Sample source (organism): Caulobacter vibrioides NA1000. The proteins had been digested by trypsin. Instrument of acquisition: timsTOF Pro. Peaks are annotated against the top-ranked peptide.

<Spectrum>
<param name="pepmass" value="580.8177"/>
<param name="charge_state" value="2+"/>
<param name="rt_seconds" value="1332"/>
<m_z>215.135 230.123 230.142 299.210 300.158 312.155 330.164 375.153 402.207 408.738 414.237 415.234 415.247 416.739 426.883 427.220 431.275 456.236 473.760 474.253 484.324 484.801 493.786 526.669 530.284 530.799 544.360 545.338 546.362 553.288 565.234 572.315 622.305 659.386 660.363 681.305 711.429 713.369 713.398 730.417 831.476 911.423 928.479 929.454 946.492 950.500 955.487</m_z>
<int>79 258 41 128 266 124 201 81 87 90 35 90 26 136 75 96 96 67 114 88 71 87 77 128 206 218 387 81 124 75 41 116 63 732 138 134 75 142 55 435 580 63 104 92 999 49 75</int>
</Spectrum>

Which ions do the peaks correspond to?
431.275 is y4+, 544.360 is y5+, 659.386 is y6+, 730.417 is y7+, 831.476 is y8+, 946.492 is y9+, 473.760 is y9++, 530.284 is y10++, 215.135 is b2+, 330.164 is b3+, 713.398 is y7-NH3+, 928.479 is y9-H2O+, 929.454 is y9-NH3+, 312.155 is b3-H2O+, 572.315 is precursor-NH3++, 300.158 is int(ADL)

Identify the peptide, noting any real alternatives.
TLDTADLAGKR 0.99